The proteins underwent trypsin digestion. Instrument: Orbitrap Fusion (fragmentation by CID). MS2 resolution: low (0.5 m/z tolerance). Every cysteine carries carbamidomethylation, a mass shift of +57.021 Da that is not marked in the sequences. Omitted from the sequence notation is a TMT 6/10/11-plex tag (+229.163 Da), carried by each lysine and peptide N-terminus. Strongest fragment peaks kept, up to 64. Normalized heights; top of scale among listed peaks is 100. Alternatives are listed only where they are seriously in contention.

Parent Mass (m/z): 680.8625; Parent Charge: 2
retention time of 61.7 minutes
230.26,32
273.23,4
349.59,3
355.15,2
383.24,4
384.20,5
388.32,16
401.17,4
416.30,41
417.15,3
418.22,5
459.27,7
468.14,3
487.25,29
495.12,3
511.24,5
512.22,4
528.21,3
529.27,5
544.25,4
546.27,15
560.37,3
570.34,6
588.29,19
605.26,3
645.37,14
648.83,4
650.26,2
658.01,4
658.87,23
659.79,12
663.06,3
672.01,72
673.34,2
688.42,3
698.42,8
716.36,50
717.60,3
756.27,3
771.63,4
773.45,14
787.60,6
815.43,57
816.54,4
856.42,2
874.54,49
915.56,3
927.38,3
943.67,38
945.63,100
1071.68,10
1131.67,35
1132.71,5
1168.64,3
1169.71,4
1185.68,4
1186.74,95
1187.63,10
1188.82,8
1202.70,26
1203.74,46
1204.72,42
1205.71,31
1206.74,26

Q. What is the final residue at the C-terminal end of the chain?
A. R = arginine.

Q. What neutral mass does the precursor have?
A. M = (m/z − 1.00728) × 2 = 1359.710 Da.

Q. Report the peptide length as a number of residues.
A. A total of 9 residues.

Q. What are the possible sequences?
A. WATQVQQDR - 0.99

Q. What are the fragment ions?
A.
273.23	y2-NH3
388.32	a1
401.17	y3-NH3
416.30	b1
417.15	b1 isotope
418.22	y3
459.27	a2
487.25	b2
528.21	y4-H2O
529.27	y4-NH3
546.27	y4
560.37	a3
570.34	b3-H2O
588.29	b3
645.37	y5
672.01	precursor-H2O++
688.42	a4
698.42	b4-H2O
716.36	b4
773.45	y6
787.60	a5
815.43	b5
816.54	b5 isotope
856.42	y7-H2O
874.54	y7
915.56	a6
927.38	y8-H2O
943.67	b6
945.63	y8
1071.68	b7
1168.64	b8-H2O
1169.71	b8-NH3
1186.74	b8
1187.63	b8 isotope

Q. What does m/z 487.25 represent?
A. Ion b2 is the peak at m/z 487.25: the first 2 residues (WA), charge 1+.

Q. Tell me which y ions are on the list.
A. y3, y4, y5, y6, y7 and y8.

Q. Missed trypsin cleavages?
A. None.